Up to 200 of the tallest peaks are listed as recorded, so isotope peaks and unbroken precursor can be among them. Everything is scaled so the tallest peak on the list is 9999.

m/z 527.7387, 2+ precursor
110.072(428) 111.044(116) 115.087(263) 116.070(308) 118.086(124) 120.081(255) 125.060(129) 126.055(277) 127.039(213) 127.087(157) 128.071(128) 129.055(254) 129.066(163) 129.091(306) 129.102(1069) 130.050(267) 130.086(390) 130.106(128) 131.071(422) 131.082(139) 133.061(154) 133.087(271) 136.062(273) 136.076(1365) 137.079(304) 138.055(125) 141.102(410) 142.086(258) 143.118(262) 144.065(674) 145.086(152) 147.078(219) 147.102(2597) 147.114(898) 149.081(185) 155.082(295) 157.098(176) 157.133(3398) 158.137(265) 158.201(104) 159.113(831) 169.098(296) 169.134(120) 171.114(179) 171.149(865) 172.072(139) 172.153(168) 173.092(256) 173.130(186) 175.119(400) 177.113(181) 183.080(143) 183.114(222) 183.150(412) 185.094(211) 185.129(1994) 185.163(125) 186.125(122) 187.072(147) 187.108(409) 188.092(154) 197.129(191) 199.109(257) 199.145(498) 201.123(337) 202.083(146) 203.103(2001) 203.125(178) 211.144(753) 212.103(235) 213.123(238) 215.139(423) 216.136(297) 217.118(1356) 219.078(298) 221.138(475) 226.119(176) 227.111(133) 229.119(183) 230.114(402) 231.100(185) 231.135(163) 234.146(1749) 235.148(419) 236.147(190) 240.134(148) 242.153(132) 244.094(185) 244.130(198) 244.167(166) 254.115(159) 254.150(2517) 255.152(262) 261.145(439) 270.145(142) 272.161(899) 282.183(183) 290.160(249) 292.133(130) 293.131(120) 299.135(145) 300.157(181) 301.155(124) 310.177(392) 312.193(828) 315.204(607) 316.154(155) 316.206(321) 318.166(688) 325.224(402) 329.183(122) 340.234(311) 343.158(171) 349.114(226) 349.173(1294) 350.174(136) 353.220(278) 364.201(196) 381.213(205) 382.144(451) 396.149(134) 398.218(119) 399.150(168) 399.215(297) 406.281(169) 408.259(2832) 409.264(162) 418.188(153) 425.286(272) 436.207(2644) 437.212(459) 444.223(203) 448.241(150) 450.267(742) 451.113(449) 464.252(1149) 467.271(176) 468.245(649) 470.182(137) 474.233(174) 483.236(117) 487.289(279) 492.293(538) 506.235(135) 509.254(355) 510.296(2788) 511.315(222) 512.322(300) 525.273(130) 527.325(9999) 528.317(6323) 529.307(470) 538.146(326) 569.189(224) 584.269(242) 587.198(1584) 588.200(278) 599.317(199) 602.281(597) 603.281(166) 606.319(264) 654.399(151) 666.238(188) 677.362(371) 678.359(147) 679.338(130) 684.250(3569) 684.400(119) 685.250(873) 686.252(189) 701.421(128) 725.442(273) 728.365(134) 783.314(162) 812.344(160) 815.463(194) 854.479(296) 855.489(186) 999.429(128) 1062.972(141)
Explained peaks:
147.114,y1 +K
234.146,y2 +S
349.173,y3 +D
436.207,y4 +S
587.198,y5 +C[Trioxidation]
684.250,y6 +P
783.314,y7 +V
185.129,b2 +AL
272.161,b3 +S
129.102,y1-H2O
130.086,y1-NH3
216.136,y2-H2O
217.118,y2-NH3
418.188,y4-H2O
569.189,y5-H2O
666.238,y6-H2O
254.150,b3-H2O
353.220,b4-H2O
450.267,b5-H2O
157.133,a2
244.167,a3
451.113,PC[Trioxidation]SD internal
538.146,PC[Trioxidation]SDS internal
130.106,y1-H2O 13C
158.137,a2 13C
235.148,y2 13C
255.152,b3-H2O 13C
350.174,y3 13C
437.212,y4 13C
588.200,y5 13C
685.250,y6 13C
686.252,y6 13C2
Likeliest peptide: ALSVPC[Trioxidation]SDSK
Confidence in the match: fairly confident, 90%
Other candidates: none found
PTMs: trioxidation on C6
Molecular formula: C41H71N11O19S
Calculated monoisotopic mass: 1053.4648 Da
Precursor mass error: -1.9 ppm
Backbone bonds with an ion: 8 of 9
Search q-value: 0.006
Species: Escherichia coli
Measured neutral mass: 1053.463 Da
Residues the ladder does not order: A1-L2

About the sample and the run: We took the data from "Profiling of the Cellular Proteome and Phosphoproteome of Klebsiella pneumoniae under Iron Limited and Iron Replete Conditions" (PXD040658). The sample comes from Escherichia coli. Experimental condition: strain: ATCC 700721; material: cells; treatment: iron replete (10 µM FeSO4); medium: M9 minimal medium; extract: phosphopeptide enrichment (TiO2). The sample was digested using trypsin. The measurements used Orbitrap Exploris 240 as the mass spectrometer and HCD for fragmentation.